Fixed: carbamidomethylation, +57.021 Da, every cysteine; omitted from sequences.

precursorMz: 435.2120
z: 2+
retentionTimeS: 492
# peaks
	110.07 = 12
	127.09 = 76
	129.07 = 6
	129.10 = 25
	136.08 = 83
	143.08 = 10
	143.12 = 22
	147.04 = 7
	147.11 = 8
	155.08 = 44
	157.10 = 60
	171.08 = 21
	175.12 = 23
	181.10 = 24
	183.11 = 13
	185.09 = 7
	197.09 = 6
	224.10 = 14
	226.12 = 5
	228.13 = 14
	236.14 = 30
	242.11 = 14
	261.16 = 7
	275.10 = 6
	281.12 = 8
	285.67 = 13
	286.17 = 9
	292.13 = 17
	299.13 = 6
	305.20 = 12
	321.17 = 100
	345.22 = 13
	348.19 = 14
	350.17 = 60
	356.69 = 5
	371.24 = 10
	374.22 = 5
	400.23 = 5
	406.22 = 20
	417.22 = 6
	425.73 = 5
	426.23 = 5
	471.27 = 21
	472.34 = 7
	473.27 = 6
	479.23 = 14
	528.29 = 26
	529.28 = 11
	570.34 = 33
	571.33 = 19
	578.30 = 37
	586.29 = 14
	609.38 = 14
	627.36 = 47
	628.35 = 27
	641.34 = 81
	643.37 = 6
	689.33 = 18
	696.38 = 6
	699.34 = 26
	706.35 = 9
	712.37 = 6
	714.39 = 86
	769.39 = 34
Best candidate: YQVMSNK
Probability correct: 0.95
Calculated monoisotopic mass: 868.4113 Da; Share of listed intensity explained: 17%; Backbone bonds with an ion: 6 of 6; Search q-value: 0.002; From protein: Myosin-4 (Myh4, Q29RW1); Residues: 290-296; Precursor neutral mass: 868.409 Da
Identified fragments:
* 129.10 = y1-H2O
* 136.08 = immonium Y
* 147.11 = y1
* 261.16 = y2
* 275.10 = b2-NH3
* 292.13 = b2
* 348.19 = y3
* 479.23 = y4
* 578.30 = y5
* 689.33 = y6-NH3
* 706.35 = y6

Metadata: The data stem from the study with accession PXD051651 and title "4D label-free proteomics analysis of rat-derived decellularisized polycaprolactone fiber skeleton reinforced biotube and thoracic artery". Sample organism: Rattus norvegicus. The study profiles the proteins in two decellularized rat-derived scaffolds to judge their capacity to induce vascular regeneration as vascular grafts. It compares a decellularized polycaprolactone fiber skeleton reinforced biotube with decellularized thoracic artery using label-free proteomics. The sample: material: decellularized polycaprolactone fiber reinforced biotube. The sample was digested using trypsin. MS2 spectra: HCD, acquired on Orbitrap Fusion.